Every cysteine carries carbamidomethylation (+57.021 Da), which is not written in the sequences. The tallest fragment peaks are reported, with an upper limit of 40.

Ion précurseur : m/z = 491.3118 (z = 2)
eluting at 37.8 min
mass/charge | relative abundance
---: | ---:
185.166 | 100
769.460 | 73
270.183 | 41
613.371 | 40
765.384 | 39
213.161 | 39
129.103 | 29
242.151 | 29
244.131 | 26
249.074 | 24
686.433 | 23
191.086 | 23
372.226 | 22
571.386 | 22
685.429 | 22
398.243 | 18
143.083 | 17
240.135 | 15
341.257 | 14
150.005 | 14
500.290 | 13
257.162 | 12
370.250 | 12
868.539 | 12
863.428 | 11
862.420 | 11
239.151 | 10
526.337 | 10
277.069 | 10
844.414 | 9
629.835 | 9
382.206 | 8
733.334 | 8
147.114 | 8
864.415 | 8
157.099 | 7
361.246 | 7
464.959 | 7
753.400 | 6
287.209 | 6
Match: IVGVLQKPQ - very strong, 99%
Theoretical neutral mass: 980.6019 Da | Error: +7.3 ppm | Share of listed intensity explained: 58% | Protein: Circadian-associated transcriptional repressor (CIART, Q8N365) | Order not fixed by the main ion series: P8-Q9
Annotated peaks:
ion	m/z
internal VG-CO	129.103
internal VG	157.099
a2	185.166
b2	213.161
internal LQ	242.151
y2	244.131
internal QK	257.162
b3	270.183
internal LQK	370.250
y3	372.226
internal GVLQ	398.243
y4	500.290
y5	613.371
y7	769.460
y8	868.539

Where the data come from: Biological source: Homo sapiens. Fragmentation | HCD.